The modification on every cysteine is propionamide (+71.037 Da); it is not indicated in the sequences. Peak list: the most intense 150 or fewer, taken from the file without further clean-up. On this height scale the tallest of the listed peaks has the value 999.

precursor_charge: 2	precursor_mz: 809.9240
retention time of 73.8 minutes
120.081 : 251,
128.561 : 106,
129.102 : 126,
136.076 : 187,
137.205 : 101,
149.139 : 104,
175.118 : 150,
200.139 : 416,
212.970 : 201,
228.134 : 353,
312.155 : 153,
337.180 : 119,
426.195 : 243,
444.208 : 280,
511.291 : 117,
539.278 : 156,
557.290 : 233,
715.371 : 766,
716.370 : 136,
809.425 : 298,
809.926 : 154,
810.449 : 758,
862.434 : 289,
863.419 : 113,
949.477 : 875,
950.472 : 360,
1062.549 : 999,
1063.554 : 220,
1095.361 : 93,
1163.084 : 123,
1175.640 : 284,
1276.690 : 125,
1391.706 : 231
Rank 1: NLDTIISFPGGESLR
Confidence in the match: firm, 99%
Mods: none
Chemical formula: C71H115N19O24
Calculated mass: 1617.8362 Da
Explained intensity: 72%
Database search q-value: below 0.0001
Source protein: Indoleamine 2,3-dioxygenase 2 (IDO2, E1BPE1)
Position in protein: 151-165
Taxon: Bos taurus
Precursor neutral mass: 1617.833 Da
Residues the ladder does not order: N1-L2, P9-L14
Matched peaks: 175.118 y1 +R, 715.371 y7, 862.434 y8 +F, 949.477 y9 +S, 1062.549 y10 +I, 1175.640 y11 +I, 1276.690 y12 +T, 1391.706 y13 +D, 228.134 b2 +NL, 444.208 b4 +DT, 557.290 b5 +I, 426.195 b4-H2O, 539.278 b5-H2O, 200.139 a2, 809.926 p 2+, 120.081 F immonium, 716.370 y7 isotope, 950.472 y9 isotope, 1063.554 y10 isotope

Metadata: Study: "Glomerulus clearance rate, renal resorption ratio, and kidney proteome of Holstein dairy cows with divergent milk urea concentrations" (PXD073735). The sample was obtained from Bos taurus. Experimental condition: strain: German Holstein; material: kidney cortex and medulla; medium: total mixed ration, 15% crude protein. Protein cleavage by trypsin. The spectra were recorded on Q Exactive HF.